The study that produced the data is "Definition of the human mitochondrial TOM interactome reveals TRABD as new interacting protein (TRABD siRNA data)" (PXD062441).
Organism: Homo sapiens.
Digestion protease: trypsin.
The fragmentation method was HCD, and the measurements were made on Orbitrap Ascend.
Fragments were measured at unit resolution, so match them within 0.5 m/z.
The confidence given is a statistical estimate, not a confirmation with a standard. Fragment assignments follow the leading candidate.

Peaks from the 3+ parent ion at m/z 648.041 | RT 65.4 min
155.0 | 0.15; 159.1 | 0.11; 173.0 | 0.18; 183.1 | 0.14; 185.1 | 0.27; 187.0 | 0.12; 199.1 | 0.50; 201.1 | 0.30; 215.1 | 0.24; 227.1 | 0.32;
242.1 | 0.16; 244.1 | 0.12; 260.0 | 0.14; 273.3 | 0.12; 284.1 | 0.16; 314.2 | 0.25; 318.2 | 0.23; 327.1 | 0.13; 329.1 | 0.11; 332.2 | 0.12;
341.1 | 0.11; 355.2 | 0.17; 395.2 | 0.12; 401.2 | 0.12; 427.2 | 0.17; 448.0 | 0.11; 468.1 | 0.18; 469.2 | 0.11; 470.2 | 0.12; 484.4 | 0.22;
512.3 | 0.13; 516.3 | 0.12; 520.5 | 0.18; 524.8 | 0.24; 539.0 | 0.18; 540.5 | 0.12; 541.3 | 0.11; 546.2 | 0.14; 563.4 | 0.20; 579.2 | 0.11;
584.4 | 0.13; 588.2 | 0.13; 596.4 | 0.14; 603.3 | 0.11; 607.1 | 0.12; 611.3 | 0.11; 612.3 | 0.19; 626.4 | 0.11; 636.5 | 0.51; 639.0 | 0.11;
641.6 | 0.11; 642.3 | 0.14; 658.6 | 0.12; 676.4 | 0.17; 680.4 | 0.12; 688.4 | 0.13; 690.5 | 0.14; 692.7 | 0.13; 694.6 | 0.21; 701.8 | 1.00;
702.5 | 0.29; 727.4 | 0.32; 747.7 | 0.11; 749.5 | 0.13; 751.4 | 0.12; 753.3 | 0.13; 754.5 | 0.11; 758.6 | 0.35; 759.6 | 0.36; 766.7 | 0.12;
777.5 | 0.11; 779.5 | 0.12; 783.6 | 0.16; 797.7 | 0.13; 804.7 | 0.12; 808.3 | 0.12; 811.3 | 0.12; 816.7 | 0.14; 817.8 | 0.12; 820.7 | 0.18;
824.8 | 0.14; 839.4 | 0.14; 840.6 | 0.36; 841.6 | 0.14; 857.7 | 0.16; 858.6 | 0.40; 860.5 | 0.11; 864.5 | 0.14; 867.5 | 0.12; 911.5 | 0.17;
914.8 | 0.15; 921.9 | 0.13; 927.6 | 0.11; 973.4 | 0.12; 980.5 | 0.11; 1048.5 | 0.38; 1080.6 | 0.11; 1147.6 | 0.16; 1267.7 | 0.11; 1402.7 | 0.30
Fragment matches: {"y_1+": 155.0, "y_2+": 242.1, "y_3+": 355.2, "y_4+": 470.2, "y_6+": 626.4, "y_7+": 727.4, "y_8+": 840.6, "y_9+": 911.5, "y_10+": 1048.5, "y_10++": 524.8, "y_11+": 1147.6, "y_14+": 1402.7, "y_14++": 701.8, "y_15++": 758.6, "y_17++": 858.6, "b_2+": 227.1, "b_4+": 427.2, "a_2+": 199.1, "a_5+": 512.3, "a_7+": 680.4, "prec-H2O+++": 642.3, "y_8+ M+1": 841.6}
Call: LLAELPASVHALTGVDLSK(+8.01) (near certain)
Chemical formula: C81[13C]6H148N20[15N]2O27; Intensity explained: 33%; Protein match: Flotillin-2 (FLOT2, Q14254); Order taken from the database: A3-E4, P6-S8, G14-V15